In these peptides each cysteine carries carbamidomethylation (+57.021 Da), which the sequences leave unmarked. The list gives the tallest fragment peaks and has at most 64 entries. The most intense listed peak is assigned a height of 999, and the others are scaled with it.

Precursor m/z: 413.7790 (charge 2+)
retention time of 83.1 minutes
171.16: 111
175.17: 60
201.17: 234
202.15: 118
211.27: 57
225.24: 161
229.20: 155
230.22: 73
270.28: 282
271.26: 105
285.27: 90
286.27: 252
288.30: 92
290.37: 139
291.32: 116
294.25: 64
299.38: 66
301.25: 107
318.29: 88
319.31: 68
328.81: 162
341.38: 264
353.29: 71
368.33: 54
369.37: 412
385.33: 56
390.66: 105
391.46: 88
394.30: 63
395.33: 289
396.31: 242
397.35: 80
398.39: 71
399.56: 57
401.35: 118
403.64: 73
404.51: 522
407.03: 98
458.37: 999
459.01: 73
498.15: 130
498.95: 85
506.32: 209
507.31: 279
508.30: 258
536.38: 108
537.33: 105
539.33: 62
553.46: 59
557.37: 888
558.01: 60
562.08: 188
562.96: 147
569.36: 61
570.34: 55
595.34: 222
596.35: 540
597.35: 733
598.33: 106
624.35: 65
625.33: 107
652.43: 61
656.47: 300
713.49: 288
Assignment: IGVVGLLR
Confidence: 99%
Modifications: none
Chemical formula: C38H71N11O9
Mass error: -0.2 ppm
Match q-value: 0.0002
Precursor neutral mass: 825.543 Da
Fragment assignments: 175.17 [y1] | 288.30 [y2] | 401.35 [y3] | 458.37 [y4] | 557.37 [y5] | 656.47 [y6] | 328.81 [y6(2+)] | 713.49 [y7] | 171.16 [b2] | 270.28 [b3] | 369.37 [b4] | 652.43 [b7] | 404.51 [prec-H2O(2+)]

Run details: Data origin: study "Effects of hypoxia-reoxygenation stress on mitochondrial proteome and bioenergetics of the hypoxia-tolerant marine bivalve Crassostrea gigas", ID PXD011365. The sample was sourced from Magallana gigas. Sample details: material: gill mitochondria; extract: phosphoprotein-enriched mitochondrial proteins. The sample was digested using trypsin. Precursors were fragmented using CID. MS2 resolution: low (0.5 m/z tolerance).